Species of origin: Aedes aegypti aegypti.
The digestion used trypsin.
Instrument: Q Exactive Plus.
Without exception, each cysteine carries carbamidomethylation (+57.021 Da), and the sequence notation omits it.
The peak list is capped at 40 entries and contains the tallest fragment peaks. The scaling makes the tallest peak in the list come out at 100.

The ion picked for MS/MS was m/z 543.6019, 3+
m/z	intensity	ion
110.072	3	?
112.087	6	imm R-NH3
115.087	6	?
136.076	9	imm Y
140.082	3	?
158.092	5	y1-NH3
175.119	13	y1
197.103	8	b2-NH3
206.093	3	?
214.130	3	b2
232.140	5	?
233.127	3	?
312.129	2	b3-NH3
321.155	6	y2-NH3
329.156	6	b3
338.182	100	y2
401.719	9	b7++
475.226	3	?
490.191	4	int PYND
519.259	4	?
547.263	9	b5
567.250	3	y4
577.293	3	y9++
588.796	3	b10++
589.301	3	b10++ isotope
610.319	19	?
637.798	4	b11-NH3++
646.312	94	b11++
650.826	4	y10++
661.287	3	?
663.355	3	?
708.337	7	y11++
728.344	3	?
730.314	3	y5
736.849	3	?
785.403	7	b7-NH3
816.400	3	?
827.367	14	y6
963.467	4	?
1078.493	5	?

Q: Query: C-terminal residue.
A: R, that is, arginine.

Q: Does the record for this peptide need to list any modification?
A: No modifications to list.

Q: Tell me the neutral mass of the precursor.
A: 1627.784 Da, from (m/z − 1.00728) × 3.

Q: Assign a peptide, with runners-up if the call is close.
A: GRDFAVRPYNDYR 95%

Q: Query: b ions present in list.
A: b2, b3, b5, b7, b10 and b11.

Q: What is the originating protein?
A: Chorion peroxidase (pxt, P82600), residues 634 to 646 (other genes whose proteins hold it: 1).

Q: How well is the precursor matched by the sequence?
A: Using the theoretical m/z of 543.6025, one obtains an error of -1.0 ppm.

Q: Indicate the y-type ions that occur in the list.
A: y1, y2, y4, y5, y6, y9, y10 and y11.